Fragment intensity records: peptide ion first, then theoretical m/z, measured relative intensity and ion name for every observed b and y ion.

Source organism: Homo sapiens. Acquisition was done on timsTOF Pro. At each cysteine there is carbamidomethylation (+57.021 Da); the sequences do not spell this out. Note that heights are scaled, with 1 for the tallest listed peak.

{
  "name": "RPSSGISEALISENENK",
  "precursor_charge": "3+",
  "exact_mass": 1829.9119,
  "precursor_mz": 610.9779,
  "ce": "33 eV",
  "MZ": [814.4053,407.7063,720.3159,721.3677,885.4424,1111.6106,833.4000,998.5266,428.2252,633.2839,598.3307,485.2467,499.7669,504.2412,685.3628,1146.5637,1017.5211,946.4840],
  "I": [1.00,0.78,0.73,0.58,0.51,0.48,0.47,0.47,0.44,0.40,0.36,0.34,0.33,0.31,0.31,0.24,0.24,0.22],
  "ion": ["b8","b8++","y6","b14++","b9","b11","y7","b10","b4","y5","b6","b5","b10++","y4","b7","y10","y9","y8"]
}

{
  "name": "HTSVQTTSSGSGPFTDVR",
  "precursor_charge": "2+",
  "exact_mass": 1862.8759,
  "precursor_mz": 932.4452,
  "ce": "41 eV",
  "MZ": [274.1874,929.4323,1210.5698,791.4046,935.4581,425.2143,1109.5222],
  "I": [1.00,0.94,0.69,0.55,0.55,0.50,0.28],
  "ion": ["y2","b9","y12","y7","y9","b4","y11"]
}

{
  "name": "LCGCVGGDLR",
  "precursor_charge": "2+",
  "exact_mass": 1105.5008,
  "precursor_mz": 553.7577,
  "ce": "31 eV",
  "MZ": [833.3934,993.4241,616.3413,776.3719,274.1220,517.2729,331.1435,460.2514,491.1741,288.2030,704.2855],
  "I": [1.00,0.75,0.66,0.56,0.53,0.50,0.48,0.48,0.45,0.39,0.36],
  "ion": ["y8","y9","y6","y7","b2","y5","b3","y4","b4","y2","b7"]
}

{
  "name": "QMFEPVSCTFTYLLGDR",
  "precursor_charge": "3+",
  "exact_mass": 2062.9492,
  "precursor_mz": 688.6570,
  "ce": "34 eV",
  "MZ": [837.4465,573.3355,736.3988,460.2514,1332.6252,984.5149,979.4012,347.1674,1245.5933,1085.5626,819.3705,536.2173,764.8768],
  "I": [1.00,0.90,0.87,0.82,0.82,0.70,0.65,0.63,0.57,0.51,0.31,0.11,0.11],
  "ion": ["y7","y5","y6","y4","y11","y8","b8","y3","y10","y9","b7","b4","y13++"]
}

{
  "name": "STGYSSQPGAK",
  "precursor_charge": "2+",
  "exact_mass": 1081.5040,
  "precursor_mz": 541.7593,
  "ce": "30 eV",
  "MZ": [409.1718,674.3468,894.4316,275.1714,837.4101,995.4792,372.2242,587.3148],
  "I": [1.00,1.00,0.91,0.86,0.78,0.58,0.57,0.50],
  "ion": ["b4","y7","y9","y3","y8","y10","y4","y6"]
}

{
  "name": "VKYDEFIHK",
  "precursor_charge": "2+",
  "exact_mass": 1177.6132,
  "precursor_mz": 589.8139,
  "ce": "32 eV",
  "MZ": [951.4570,228.1707,788.3937,284.1717,391.2340,673.3668,544.3242,397.2558,1032.5149,895.4560,1079.5520,782.3719],
  "I": [1.00,0.99,0.93,0.89,0.75,0.63,0.59,0.54,0.49,0.46,0.43,0.42],
  "ion": ["y7","b2","y6","y2","b3","y5","y4","y3","b8","b7","y8","b6"]
}

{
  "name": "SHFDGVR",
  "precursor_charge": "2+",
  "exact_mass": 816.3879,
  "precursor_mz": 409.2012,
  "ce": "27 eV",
  "MZ": [593.3042,331.2088,446.2358,730.3631,544.2150,643.2834],
  "I": [1.00,0.72,0.68,0.64,0.52,0.21],
  "ion": ["y5","y3","y4","y6","b5","b6"]
}

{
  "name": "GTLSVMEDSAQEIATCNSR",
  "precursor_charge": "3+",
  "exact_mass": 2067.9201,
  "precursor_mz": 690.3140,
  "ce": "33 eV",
  "MZ": [708.3093,319.1398,833.3710,359.1925,589.3014,376.1939,821.3934,806.3405,950.4360,637.2722,536.2245,991.4401,718.3440,1119.4987,1078.4946,1248.5413],
  "I": [1.00,0.44,0.41,0.37,0.34,0.32,0.32,0.28,0.28,0.26,0.26,0.20,0.18,0.18,0.12,0.10],
  "ion": ["y6","y5++","b8","b4","b6","y3","y7","y14++","y8","y5","y4","b10","b7","b11","y9","b12"]
}

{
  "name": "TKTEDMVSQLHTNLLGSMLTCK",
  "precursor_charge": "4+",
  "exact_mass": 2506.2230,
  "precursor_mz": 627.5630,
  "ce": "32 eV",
  "MZ": [743.3538,739.3477,521.2752,909.4532,408.1911,307.1435,851.9344,575.2672,799.8958,796.3692,1024.5023,652.3157,706.3076,1020.4666],
  "I": [1.00,0.90,0.79,0.79,0.76,0.75,0.73,0.72,0.59,0.49,0.39,0.30,0.28,0.21],
  "ion": ["b13++","y6","y4","y8","y3","y2","y15++","b5","b14++","y7","y18++","y5","b6","b9"]
}

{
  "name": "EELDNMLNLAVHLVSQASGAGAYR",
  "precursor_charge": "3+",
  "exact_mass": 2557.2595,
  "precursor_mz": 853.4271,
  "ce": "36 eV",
  "MZ": [466.2408,658.8389,796.4111,259.0925,681.3315,487.2035,743.8917,1036.5389,708.3731,746.8768,939.4749,533.7675,913.9972,1150.5945,1111.0496,967.4592,839.9271,1066.5276,857.4552,880.4272,752.3686,959.4139,1094.0524,732.2869,845.3710,594.2994,1316.6705],
  "I": [1.00,0.73,0.63,0.59,0.57,0.52,0.52,0.52,0.51,0.50,0.47,0.45,0.42,0.40,0.38,0.38,0.36,0.35,0.32,0.32,0.29,0.26,0.26,0.23,0.22,0.21,0.14],
  "ion": ["y4","y13++","b14++","b2","y7","b4","y15++","y20++","y14++","b13++","b17++","y11++","y18++","y22++","b22++","y10","b15++","y11","y17++","y9","y8","b8","y21++","b6","b7","y6","y13"]
}

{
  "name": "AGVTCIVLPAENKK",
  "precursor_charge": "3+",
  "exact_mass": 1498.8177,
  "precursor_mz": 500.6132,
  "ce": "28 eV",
  "MZ": [686.3832,449.7715,701.3651,329.1819,799.4672,489.2126,686.3868,518.2933,898.5356,982.5390,602.2966,1011.6197],
  "I": [1.00,0.86,0.77,0.63,0.55,0.50,0.44,0.37,0.36,0.29,0.26,0.26],
  "ion": ["y6","y8++","b7","b4","y7","b5","y12++","y4","y8","b10","b6","y9"]
}

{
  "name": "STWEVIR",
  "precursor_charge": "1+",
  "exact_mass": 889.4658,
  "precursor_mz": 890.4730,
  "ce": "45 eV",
  "MZ": [504.2089,375.1663,603.2773,387.2714,716.3614],
  "I": [1.00,0.88,0.72,0.65,0.49],
  "ion": ["b4","b3","b5","y3","b6"]
}

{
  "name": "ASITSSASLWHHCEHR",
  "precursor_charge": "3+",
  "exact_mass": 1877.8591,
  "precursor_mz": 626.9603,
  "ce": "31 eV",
  "MZ": [804.3602,875.3690,587.7698,860.9023,753.8364,631.2858,710.3204,738.3100,601.2511,1061.4482,705.3414,441.2205],
  "I": [1.00,0.43,0.42,0.39,0.38,0.37,0.31,0.29,0.26,0.26,0.21,0.07],
  "ion": ["y13++","y6","y8++","y14++","y12++","y9++","y11++","y5","y4","y7","b8","y3"]
}